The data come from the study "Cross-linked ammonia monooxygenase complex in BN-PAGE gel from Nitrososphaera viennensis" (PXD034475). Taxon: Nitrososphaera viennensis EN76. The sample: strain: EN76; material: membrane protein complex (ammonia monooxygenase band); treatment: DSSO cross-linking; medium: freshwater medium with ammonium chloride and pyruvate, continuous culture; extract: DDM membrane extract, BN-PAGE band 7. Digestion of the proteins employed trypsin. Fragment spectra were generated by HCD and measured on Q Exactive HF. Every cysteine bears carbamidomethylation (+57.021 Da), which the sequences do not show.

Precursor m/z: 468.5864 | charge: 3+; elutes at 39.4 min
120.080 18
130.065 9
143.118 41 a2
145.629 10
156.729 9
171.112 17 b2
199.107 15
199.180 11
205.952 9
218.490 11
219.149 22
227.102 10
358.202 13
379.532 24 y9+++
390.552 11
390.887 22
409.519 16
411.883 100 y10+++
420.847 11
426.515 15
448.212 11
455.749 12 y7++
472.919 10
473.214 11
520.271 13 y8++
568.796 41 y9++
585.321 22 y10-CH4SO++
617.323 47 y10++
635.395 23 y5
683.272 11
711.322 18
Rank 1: GIPPEM(+15.99)QPHLLR
Match confidence: highly likely, 90%
Formula: C62H102N18O17S
Intensity explained: 55%
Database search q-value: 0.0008
Protein match: histidine kinase (NVIE_021340, A0A060HSH1)
Location: 599-610